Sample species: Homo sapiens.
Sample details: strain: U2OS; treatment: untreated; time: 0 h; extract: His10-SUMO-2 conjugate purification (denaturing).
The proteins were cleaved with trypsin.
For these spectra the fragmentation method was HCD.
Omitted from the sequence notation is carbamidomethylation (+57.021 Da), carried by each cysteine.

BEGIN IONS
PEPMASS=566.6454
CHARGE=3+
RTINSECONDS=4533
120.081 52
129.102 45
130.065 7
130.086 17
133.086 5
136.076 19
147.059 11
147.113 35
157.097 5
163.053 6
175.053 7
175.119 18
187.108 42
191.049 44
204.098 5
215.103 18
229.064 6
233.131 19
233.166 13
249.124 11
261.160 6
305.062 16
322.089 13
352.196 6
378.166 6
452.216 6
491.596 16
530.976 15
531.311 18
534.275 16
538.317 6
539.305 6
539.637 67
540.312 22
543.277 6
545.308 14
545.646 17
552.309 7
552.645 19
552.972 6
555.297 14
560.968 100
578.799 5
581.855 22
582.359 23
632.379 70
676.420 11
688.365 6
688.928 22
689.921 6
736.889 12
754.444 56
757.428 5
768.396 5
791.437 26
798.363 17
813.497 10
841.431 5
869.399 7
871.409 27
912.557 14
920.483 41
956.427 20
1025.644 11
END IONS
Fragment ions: 147.113 is y1 +K, 813.497 is y8, 912.557 is y9 +V, 1025.644 is y10 +L, 581.855 is y11^2+ +H, 632.379 is y12^2+ +T, 688.928 is y13^2+ +L, 754.444 is y14^2+ +M, 191.049 is b1 +[Carbamyl]-M[Oxidation], 322.089 is b2 +M, 129.102 is y1-H2O, 130.086 is y1-NH3, 540.312 is y6-H2O, 163.053 is a1, 545.308 is parent-CH4SO^3+, 560.968 is parent-NH3^3+, 352.196 is int LTH, 545.646 is parent-CH4SO^3+ isotope, 582.359 is y11^2+ isotope
Suggested sequence: [Carbamyl]-M[Oxidation]MLTHLVVRPGLGSK - good; or [Carbamyl]-MM[Oxidation]LTHLVVRPGLGSK - speculative
The peaks do not settle the modification site.
PTMs: carbamylation on the N-terminus and oxidation on M1; Precursor mass error: +1.6 ppm; Bonds covered: 8 of 14; Observed mass: 1696.914 Da